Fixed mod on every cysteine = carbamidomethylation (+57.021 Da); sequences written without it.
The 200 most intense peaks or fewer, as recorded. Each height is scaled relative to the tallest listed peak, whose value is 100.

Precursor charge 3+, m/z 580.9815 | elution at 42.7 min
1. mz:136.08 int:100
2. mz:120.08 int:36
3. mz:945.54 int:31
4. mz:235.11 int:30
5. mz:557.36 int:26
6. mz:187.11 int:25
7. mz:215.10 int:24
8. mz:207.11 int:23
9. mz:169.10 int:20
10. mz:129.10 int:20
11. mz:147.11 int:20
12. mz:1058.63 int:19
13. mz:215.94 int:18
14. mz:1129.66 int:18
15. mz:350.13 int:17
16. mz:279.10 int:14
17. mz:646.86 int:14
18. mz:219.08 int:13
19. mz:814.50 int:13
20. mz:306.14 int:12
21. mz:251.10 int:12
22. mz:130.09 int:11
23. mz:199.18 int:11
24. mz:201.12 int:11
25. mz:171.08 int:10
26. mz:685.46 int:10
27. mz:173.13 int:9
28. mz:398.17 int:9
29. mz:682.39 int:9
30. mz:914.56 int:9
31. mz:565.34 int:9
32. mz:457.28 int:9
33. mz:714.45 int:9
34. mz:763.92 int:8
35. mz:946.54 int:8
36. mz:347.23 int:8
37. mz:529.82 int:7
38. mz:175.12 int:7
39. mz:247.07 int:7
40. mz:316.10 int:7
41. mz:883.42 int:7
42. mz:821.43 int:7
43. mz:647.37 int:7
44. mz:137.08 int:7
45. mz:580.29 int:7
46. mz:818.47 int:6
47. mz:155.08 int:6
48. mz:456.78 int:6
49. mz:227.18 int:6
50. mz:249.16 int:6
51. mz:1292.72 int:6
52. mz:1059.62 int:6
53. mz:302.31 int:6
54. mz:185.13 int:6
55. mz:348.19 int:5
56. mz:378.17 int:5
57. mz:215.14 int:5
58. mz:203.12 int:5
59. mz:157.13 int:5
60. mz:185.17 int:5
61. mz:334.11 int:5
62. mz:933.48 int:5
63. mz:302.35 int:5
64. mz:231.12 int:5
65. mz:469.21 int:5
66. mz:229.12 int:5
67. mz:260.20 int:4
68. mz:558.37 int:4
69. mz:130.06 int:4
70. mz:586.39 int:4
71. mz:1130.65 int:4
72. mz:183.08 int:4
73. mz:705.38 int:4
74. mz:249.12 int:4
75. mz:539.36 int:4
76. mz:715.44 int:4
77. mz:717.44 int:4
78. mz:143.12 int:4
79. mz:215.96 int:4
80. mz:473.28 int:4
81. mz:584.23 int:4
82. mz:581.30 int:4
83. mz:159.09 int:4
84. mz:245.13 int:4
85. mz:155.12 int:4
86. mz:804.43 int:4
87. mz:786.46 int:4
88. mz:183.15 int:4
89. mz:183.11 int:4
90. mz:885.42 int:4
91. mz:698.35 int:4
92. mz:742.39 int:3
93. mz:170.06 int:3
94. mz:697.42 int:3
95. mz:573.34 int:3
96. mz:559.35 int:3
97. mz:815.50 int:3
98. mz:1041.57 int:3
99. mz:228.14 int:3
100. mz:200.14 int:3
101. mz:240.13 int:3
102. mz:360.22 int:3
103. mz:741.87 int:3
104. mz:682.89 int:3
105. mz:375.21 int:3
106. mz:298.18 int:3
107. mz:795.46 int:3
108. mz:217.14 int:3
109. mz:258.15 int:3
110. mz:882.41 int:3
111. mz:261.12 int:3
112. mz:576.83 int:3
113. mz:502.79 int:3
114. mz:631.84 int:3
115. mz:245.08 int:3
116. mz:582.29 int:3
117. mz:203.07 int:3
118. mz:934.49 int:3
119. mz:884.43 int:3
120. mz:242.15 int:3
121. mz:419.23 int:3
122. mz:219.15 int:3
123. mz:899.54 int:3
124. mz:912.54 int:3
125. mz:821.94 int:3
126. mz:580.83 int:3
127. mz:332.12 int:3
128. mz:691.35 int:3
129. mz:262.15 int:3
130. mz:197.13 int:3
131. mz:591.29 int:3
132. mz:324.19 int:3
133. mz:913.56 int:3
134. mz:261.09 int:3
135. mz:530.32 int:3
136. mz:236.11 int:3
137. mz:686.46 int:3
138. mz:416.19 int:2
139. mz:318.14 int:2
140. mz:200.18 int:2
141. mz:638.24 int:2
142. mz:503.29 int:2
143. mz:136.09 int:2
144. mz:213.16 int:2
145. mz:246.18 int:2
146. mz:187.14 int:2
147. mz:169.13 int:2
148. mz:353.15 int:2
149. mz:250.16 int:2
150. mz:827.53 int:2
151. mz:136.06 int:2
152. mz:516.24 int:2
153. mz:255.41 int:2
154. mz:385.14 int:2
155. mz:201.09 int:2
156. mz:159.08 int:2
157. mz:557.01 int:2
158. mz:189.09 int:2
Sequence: VDYAYALMEKPISIK
Confidence: 99%
Alternatives: none found
PTMs: none; Formula: C81H129N17O23S; Monoisotopic mass: 1739.9168 Da; Precursor error: +3.4 ppm; Share of listed intensity explained: 56%; Bond coverage: 13 of 14; Residues the ladder does not order: P11-I12
Assignments: y1-H2O at 129.10; y1-NH3 at 130.09; imm. Y at 136.08; imm. Y M+1 at 137.08; y1 at 147.11; internal AL-CO at 157.13; internal IS-CO at 173.13; internal IS-H2O at 183.11; internal AL at 185.13; a2 at 187.11; internal IS at 201.12; internal YA-CO at 207.11; b2 at 215.10; internal LM-CO at 217.14; internal YA at 235.11; internal YA M+1 at 236.11; internal EK-H2O at 240.13; internal LM at 245.13; internal DY-CO at 251.10; internal EK at 258.15; y2 at 260.20; internal ME at 261.09; internal DY at 279.10; internal PIS at 298.18; internal AYA at 306.14; y3 at 347.23; internal YAL at 348.19; internal DYA at 350.13; b3 at 378.17; internal YAY at 398.17; internal AYAL at 419.23; internal YAYA at 469.21; y8^2 at 473.28; y9^2 at 529.82; y5-H2O at 539.36; y5 at 557.36; y5 M+1 at 558.37; y10^2 at 565.34; y11^2 at 646.86; y11^2 M+1 at 647.37; y12^2 at 682.39; y12^2 M+1 at 682.89; y6 at 685.46; y6 M+1 at 686.46; y13^2 at 763.92; y7 at 814.50; y14^2 at 821.43; y8 at 945.54; y8 M+1 at 946.54; y9 at 1058.63; y10 at 1129.66; y11 at 1292.72

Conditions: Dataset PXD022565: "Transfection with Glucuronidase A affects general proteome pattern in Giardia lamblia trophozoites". Biological source: Giardia duodenalis assemblage B. Peptides were produced with trypsin as the protease. Recorded with HCD fragmentation (instrument: Q Exactive HF).